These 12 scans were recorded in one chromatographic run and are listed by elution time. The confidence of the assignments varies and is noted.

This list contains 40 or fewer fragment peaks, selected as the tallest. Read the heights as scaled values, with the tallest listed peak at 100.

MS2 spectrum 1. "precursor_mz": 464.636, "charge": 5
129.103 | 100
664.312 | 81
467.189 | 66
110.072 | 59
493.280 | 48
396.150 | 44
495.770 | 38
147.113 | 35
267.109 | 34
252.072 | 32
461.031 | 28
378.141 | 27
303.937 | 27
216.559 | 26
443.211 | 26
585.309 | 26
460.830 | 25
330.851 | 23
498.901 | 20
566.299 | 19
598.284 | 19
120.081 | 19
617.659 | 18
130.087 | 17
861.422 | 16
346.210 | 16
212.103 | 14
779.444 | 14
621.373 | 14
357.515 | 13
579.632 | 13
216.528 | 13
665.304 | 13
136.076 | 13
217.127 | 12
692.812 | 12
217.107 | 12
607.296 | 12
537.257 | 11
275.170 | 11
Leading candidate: HEEAPGHRPTTNPNASKFAQK as its M+2 isotope (99%)
Mods: none; Monoisotopic mass: 2316.1359 Da; Neutral mass: 2318.144 Da (M+2 peak); Order taken from the database: H1-E2, H7-T11, P13-N14
What each peak is: 129.103 y1-H2O; 664.312 b12++; 467.189 b4; 110.072 imm. H; 493.280 y4; 396.150 b3; 495.770 y9++; 147.113 y1; 267.109 b2; 461.031 precursor-NH3^5 13C; 378.141 b3-H2O; 443.211 b12+++; 585.309 y16+++; 460.830 precursor-NH3^5; 330.851 y9+++; 566.299 y15+++; 598.284 b11-H2O++; 120.081 imm. F; 617.659 y17+++; 130.087 y1-NH3; 346.210 y3; 212.103 NP internal; 779.444 y7; 621.373 y5; 607.296 b11++; 537.257 b15+++; 275.170 y2

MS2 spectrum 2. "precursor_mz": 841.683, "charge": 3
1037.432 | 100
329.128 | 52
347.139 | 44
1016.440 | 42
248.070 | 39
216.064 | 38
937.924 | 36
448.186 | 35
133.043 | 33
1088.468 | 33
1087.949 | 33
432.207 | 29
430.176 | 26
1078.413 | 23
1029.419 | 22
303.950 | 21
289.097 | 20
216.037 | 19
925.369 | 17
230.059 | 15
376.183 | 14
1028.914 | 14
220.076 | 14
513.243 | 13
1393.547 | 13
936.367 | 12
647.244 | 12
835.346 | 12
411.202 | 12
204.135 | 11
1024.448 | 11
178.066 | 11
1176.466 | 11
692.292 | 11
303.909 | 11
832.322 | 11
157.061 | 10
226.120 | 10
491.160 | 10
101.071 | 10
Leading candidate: C(+57.02)SVTPQGQAQC(+57.02)QC(+57.02)PENYHGDGK as its M+2 isotope (90%)
Mods: carbamidomethylation on C1, carbamidomethylation on C11 and carbamidomethylation on C13; Monoisotopic mass: 2520.0216 Da; Neutral mass: 2522.027 Da (M+2 peak); Order taken from the database: C1-S2, P5-Q8, A9-Q12, P14-Y17, G19-D20, G21-K22
What each peak is: 1037.432 y18++; 329.128 b3-H2O; 347.139 b3; 1016.440 y9; 248.070 b2; 448.186 b4; 133.043 a1; 1087.949 y19++; 430.176 b4-H2O; 1029.419 y18-NH3++ 13C; 289.097 QC(+57.02) internal; 230.059 b2-H2O; 376.183 y4; 1028.914 y18-NH3++; 220.076 a2; 513.243 y5; 835.346 precursor-NH3+++; 411.202 PQGQ internal; 204.135 y2; 1176.466 y10; 832.322 y14++; 226.120 PQ internal; 101.071 imm. Q

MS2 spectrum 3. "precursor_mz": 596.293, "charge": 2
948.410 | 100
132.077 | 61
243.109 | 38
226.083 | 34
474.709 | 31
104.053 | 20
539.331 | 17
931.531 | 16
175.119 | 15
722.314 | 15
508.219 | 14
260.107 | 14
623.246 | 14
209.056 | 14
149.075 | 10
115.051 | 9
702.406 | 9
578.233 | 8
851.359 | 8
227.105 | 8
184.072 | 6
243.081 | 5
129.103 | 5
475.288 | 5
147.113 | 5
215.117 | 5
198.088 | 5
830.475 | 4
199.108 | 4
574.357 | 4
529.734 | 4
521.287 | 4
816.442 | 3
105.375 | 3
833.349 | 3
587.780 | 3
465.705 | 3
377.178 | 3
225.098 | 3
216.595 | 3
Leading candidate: ASSENYPPVAR as its M+1 isotope (55%); or VC(+57.02)PISRSGC(+57.02)R (5%); or something else (40%)
Neutral mass: 1190.571 Da (M+1 peak)
What each peak is (top candidate): 539.331 y5; 175.119 y1; 702.406 y6; 816.442 y7

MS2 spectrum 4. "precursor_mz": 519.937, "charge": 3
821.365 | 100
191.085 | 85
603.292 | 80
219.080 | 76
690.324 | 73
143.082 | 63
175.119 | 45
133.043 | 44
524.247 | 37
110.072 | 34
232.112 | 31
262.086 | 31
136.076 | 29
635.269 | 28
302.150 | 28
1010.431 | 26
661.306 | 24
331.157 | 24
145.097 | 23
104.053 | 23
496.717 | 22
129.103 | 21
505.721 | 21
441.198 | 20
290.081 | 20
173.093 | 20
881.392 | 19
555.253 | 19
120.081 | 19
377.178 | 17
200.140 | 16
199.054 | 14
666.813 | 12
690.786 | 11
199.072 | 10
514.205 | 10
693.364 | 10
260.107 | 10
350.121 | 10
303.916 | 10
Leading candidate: unidentified
Neutral mass: 1556.789 Da

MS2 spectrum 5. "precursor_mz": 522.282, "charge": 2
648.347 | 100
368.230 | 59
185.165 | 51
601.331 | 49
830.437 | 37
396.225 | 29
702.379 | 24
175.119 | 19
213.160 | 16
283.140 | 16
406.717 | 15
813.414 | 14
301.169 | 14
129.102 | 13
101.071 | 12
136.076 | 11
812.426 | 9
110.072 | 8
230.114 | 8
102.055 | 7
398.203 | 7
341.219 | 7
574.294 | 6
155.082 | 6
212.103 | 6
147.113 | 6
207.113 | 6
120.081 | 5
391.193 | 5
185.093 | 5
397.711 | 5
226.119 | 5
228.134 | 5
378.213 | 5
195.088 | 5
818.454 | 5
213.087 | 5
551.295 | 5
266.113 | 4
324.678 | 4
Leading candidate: KN(-17.03)GIPFQTR (40%); or something else (60%)
Neutral mass: 1042.549 Da
What each peak is: 648.347 y5; 368.230 a4; 396.225 b4; 175.119 y1; 283.140 b3; 101.071 imm. Q; 120.081 imm. F; 226.119 b2; 378.213 b4-H2O; 818.454 y7; 551.295 y4; 266.113 b3-NH3; 324.678 y5++

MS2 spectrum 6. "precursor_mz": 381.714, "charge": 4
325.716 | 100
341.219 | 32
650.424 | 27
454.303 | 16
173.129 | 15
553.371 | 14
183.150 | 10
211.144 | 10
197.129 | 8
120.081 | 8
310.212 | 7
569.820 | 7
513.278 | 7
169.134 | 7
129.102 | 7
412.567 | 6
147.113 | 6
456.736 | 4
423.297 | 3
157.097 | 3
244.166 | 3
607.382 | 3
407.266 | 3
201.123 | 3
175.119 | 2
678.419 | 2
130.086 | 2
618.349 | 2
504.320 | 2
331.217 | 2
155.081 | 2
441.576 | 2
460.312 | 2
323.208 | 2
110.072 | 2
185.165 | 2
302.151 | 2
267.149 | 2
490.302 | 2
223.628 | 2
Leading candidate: TVSPLLHLSEDRR as its M+1 isotope (95%)
Mods: none; Monoisotopic mass: 1521.8263 Da; Neutral mass: 1522.827 Da (M+1 peak); Order taken from the database: T1-V2, H7-E10
What each peak is: 173.129 a2; 569.820 y9++; 513.278 y8++; 412.567 y10+++; 456.736 y7++; 201.123 b2; 175.119 y1; 618.349 y10++; 331.217 y2; 441.576 y11+++; 110.072 imm. H; 223.628 y3++

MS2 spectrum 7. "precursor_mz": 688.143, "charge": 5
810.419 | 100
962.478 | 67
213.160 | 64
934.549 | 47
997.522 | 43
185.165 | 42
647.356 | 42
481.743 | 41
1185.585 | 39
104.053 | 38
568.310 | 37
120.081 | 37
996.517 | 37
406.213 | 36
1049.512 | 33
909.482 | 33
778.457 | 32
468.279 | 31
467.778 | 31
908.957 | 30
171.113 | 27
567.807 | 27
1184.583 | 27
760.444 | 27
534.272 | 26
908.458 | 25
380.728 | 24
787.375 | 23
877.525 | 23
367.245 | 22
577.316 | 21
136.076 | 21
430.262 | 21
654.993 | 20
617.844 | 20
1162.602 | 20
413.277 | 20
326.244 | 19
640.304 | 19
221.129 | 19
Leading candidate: no peptide assigned
Neutral mass: 3435.679 Da

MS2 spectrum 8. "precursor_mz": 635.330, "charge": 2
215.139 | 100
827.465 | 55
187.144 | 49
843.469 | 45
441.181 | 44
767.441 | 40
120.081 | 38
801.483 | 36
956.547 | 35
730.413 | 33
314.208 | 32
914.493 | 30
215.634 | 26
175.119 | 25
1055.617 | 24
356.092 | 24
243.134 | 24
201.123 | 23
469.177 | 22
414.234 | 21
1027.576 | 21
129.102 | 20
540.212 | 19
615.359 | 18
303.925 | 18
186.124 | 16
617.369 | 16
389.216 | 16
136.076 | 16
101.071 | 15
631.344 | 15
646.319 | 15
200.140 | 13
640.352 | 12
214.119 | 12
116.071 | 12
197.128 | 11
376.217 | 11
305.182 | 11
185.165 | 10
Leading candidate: C(+39.99)PDIAIQLAGTK (40%); or something else (60%)
Neutral mass: 1268.645 Da
What each peak is: 441.181 a4; 801.483 y8; 356.092 b3; 469.177 b4; 129.102 y1-H2O; 540.212 b5; 101.071 imm. Q; 376.217 y4; 305.182 y3

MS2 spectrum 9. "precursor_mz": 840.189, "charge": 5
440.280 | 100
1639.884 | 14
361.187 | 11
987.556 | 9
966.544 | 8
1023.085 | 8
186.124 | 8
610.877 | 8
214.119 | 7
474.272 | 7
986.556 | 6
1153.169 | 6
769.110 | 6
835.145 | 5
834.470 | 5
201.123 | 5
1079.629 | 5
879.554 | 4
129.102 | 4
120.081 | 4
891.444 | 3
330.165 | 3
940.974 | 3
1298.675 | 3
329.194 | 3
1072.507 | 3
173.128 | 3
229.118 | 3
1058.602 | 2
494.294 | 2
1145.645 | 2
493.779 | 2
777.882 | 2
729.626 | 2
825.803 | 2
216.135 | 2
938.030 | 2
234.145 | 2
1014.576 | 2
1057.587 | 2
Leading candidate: SKS(+79.97)PPPPEEEAKDEEEDQTLVNLDTYTSDLHFQISK (35%); or S(+79.97)KSPPPPEEEAKDEEEDQTLVNLDTYTSDLHFQISK (5%); or something else (60%)
Neutral mass: 4195.909 Da
What each peak is (top candidate): 129.102 y1-H2O; 120.081 imm. F; 891.444 y15++; 940.974 y16++; 777.882 y13++; 216.135 b2; 234.145 y2

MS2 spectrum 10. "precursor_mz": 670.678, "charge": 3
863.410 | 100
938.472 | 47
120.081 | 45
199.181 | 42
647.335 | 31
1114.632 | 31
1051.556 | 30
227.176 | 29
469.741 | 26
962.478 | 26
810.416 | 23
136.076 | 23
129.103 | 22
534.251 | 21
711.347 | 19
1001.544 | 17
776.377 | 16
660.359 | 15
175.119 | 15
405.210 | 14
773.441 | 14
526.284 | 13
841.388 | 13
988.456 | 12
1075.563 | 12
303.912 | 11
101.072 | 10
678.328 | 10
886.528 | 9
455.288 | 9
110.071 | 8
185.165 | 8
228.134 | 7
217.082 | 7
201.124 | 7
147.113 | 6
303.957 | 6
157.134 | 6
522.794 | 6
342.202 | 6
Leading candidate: DKYQILFLFYEDMKR as its M+1 isotope (75%); or something else (25%)
Neutral mass: 2009.012 Da (M+1 peak)
What each peak is: 120.081 imm. F; 136.076 imm. Y; 175.119 y1; 841.388 y6; 988.456 y7; 101.072 imm. Q; 678.328 y5

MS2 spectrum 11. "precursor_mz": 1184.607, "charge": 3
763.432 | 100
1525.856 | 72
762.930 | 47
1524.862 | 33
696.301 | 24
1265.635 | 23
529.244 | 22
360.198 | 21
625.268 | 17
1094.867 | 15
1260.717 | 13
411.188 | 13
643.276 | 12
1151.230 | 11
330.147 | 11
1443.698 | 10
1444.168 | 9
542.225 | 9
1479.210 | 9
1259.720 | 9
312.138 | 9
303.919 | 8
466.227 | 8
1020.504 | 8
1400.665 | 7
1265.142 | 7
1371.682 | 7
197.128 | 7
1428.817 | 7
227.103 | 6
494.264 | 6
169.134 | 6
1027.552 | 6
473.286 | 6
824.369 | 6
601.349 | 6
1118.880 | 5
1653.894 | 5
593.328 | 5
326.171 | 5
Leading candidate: VPAPEVASGPDPEEEIRMDLSPDLISAC(+57.02)LALEK as its M+3 isotope (60%); or something else (40%)
Neutral mass: 3550.799 Da (M+3 peak)
What each peak is: 1265.635 y22++ 13C; 1020.504 b11; 1265.142 y22++; 197.128 b2; 494.264 b5; 169.134 a2; 593.328 b6

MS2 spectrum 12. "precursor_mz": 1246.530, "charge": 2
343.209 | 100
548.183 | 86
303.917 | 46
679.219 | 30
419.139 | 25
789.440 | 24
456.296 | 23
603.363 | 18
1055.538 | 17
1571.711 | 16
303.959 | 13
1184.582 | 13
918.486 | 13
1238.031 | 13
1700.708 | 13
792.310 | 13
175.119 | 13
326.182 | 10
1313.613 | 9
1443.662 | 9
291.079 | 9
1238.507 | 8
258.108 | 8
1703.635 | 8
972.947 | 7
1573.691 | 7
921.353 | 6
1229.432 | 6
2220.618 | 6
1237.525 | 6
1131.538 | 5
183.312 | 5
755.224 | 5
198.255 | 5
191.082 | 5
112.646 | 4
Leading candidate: C(+39.99)FQEMLEEEEEHEWFIPAR (75%); or something else (25%)
Neutral mass: 2491.045 Da
What each peak is: 343.209 y3; 548.183 b4; 679.219 b5; 419.139 b3; 789.440 y6; 456.296 y4; 603.363 y5; 1055.538 y8; 1571.711 y12; 1184.582 y9; 918.486 y7; 1238.031 precursor-NH3++; 792.310 b6; 175.119 y1; 326.182 y3-NH3; 1313.613 y10; 291.079 b2; 258.108 QE internal; 1703.635 b13; 972.947 y15++; 921.353 b7; 1237.525 precursor-H2O++

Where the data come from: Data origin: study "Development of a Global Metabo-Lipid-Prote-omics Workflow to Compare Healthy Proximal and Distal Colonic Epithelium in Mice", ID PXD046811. Species of origin: Mus musculus. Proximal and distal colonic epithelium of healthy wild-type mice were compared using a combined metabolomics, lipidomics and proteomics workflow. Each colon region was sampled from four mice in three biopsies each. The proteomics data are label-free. The sample: genotype: wild type; health: healthy. The protease used was trypsin. Fragmentation: HCD; instrument: Q Exactive HF-X.